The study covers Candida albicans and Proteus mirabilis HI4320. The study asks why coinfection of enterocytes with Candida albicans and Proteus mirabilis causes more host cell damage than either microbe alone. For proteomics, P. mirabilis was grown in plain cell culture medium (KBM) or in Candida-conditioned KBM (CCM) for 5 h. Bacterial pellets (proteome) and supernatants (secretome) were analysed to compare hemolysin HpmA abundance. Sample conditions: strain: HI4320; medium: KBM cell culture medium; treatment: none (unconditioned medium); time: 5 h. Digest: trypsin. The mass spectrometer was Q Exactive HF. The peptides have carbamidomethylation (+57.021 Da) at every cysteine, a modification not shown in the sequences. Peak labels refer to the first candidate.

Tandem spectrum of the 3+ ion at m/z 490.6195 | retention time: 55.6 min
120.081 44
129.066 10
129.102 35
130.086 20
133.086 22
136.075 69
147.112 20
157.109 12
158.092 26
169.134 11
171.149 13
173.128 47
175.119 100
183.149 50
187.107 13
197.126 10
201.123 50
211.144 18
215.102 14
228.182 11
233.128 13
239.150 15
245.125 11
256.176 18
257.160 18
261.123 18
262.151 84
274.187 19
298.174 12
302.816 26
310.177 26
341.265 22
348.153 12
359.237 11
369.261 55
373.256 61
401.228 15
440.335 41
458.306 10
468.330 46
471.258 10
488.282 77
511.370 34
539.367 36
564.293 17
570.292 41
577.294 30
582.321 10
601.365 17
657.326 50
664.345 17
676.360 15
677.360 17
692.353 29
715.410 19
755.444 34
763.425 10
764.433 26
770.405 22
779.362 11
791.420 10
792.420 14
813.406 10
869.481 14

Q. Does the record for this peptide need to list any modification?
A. Modifications to report: none.

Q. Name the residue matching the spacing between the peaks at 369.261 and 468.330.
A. The gap amounts to 99.069; the matching residue is valine (V) at residue mass 99.068.

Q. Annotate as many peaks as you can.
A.
175.119  y1
488.282  y4
373.256  y3
369.261  b3
468.330  b4
120.081  b2-17^2+
440.335  a4
539.367  b5
511.370  a5
755.444  b7
158.092  y1-17
341.265  a3
274.187  y2
715.410  y6
256.176  b2
257.160  y2-17
601.365  y5
239.150  b2-17
869.481  b8
157.109  y1-18
228.182  a2
813.406  y7-17
471.258  y4-17

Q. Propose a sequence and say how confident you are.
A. RVIVATDNLDVVR (prob. 0.99)
Another precursor seems to contribute: RPFYQVVVTDSR (3+), giving y2 262.151, b3 401.228, b4 564.293, y5 577.294, y6 676.360, b5 692.353, b6 791.420